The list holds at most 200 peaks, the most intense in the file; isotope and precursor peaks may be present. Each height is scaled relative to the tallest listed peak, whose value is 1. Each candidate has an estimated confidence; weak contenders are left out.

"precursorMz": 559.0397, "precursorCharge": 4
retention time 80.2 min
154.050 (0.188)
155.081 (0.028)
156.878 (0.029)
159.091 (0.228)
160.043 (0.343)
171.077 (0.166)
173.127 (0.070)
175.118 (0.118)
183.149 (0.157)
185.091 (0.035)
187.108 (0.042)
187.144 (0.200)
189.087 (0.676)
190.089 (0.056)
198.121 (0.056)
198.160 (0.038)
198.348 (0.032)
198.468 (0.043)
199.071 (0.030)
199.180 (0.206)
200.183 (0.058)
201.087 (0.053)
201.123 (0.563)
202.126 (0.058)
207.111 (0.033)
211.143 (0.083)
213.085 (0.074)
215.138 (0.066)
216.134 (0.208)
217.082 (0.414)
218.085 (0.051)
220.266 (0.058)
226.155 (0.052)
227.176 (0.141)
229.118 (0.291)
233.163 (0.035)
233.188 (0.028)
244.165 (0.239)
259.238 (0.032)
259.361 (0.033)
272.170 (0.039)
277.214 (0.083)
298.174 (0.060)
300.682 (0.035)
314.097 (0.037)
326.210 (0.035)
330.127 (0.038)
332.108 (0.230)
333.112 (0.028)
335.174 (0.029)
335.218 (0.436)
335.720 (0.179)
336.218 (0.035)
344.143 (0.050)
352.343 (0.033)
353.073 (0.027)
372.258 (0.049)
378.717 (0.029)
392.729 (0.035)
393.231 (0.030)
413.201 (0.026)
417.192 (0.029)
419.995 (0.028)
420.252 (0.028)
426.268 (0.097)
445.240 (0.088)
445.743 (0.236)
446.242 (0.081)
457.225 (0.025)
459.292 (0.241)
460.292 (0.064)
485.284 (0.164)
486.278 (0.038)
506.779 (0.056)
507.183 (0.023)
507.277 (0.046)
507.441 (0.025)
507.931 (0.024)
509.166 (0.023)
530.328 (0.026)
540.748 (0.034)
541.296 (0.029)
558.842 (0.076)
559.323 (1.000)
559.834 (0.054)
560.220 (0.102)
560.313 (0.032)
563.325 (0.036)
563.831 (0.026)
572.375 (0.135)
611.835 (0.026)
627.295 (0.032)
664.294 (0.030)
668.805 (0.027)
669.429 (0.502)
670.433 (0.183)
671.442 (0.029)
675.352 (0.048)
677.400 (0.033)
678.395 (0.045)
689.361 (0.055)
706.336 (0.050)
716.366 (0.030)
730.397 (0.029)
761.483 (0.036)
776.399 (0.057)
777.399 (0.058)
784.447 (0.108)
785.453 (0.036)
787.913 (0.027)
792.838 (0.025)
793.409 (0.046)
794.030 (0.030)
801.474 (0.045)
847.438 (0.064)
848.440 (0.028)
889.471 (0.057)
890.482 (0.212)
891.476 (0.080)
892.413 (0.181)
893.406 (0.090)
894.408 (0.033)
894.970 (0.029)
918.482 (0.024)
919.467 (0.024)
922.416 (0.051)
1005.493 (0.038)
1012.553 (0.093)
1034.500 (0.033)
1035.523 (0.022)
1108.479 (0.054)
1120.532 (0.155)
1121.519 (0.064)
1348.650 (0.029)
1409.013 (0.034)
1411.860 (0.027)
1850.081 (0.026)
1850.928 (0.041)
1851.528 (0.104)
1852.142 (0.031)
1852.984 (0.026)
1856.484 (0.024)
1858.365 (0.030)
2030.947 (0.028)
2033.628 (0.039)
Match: SEDISKFDWLDLDPLSKPK
Match confidence: 0.99
Close rivals: none
Molecular formula: C102H157N23O33 | Theoretical neutral mass: 2232.1314 Da | Error: -0.8 ppm | Cleavages seen: 13 of 18 | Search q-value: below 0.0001 | Source protein: Phosphatidylinositol 4-phosphate 3-kinase C2 domain-containing subunit alpha (PIK3C2A, O00443) | Protein's organism: Homo sapiens | Measured neutral mass: 2232.130 Da | Order taken from the database: S1-E2, S5-D8, P18-K19
Annotated peaks:
| m/z | ion |
|---|---|
| 159.091 | imm W |
| 189.087 | a2 |
| 190.089 | a2 M+1 |
| 199.071 | b2-H2O |
| 217.082 | b2 |
| 218.085 | b2 M+1 |
| 226.155 | y2-H2O |
| 244.165 | y2 |
| 298.174 | int. PLS |
| 314.097 | b3-H2O |
| 326.210 | y6-H2O^2+ |
| 332.108 | b3 |
| 333.112 | b3 M+1 |
| 335.218 | y6^2+ |
| 335.720 | y6^2+ M+1 |
| 336.218 | y6^2+ M+2 |
| 344.143 | int. DLD |
| 372.258 | y3 |
| 392.729 | y7^2+ |
| 393.231 | y7^2+ M+1 |
| 413.201 | int. DPLS |
| 426.268 | int. PLSK |
| 457.225 | int. LDLD |
| 459.292 | y4 |
| 460.292 | y4 M+1 |
| 506.779 | y9^2+ |
| 507.277 | y9^2+ M+1 |
| 563.325 | y10^2+ |
| 563.831 | y10^2+ M+1 |
| 572.375 | y5 |
| 668.805 | b11^2+ |
| 669.429 | y6 |
| 670.433 | y6 M+1 |
| 671.442 | y6 M+2 |
| 784.447 | y7 |
| 785.453 | y7 M+1 |
| 894.970 | y15^2+ |
| 922.416 | b8 |
| 1012.553 | y9 |
| 1108.479 | b9 |

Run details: Sample origin: Homo sapiens. The sample: strain: HEK293; material: cell lysate; extract: GFP-Trap affinity pull-down. Proteins were subjected to digestion with trypsin. Tandem mass spectra were obtained on Q Exactive HF-X by means of HCD fragmentation.